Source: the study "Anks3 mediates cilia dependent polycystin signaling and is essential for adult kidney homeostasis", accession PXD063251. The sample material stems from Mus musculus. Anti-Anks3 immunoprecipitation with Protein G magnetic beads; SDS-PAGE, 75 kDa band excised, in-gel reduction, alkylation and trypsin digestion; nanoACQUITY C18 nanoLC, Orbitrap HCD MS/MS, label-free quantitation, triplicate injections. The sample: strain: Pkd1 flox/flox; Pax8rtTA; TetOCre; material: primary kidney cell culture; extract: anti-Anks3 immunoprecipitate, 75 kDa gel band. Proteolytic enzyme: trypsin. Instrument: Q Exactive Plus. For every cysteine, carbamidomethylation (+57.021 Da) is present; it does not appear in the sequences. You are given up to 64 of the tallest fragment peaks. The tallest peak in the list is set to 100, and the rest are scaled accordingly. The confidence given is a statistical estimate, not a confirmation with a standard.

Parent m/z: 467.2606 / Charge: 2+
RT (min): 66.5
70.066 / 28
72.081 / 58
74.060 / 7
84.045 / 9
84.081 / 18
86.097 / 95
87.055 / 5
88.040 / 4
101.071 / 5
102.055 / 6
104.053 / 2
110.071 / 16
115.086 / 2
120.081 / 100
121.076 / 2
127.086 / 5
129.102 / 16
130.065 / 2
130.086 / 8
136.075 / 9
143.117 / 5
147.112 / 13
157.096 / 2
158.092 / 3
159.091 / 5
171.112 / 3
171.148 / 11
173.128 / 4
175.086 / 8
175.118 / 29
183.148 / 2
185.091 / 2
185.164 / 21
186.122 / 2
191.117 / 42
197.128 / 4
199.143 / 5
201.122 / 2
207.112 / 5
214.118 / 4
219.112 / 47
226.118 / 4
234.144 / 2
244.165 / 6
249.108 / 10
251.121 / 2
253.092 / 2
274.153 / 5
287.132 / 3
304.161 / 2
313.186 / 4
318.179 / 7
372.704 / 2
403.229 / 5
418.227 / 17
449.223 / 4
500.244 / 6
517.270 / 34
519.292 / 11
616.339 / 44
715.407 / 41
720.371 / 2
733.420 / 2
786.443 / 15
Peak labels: 72.081 is immonium V, 84.045 is immonium E-H2O, 87.055 is immonium N, 102.055 is immonium E, 120.081 is immonium F, 143.117 is int. AV-CO, 158.092 is y1-NH3+, 171.112 is int. AV, 171.148 is int. VV-CO, 175.118 is y1+, 186.122 is int. VN-CO, 191.117 is a2+, 199.143 is int. VV, 214.118 is int. VN, 219.112 is b2+, 287.132 is y2-NH3+, 304.161 is y2+, 313.186 is int. VVN, 318.179 is b3+, 403.229 is y3+, 500.244 is y4-NH3+, 517.270 is y4+, 616.339 is y5+, 715.407 is y6+, 786.443 is y7+
Peptide call: FAVVNVER, probability 0.99
Precursor error: -1.4 ppm; Explained intensity: 58%; Cleavages seen: 7 of 7; Source protein: Deoxynucleotidyltransferase terminal-interacting protein 2 (Dnttip2, Q8R2M2); Position in protein: 367-374; Observed mass: 932.507 Da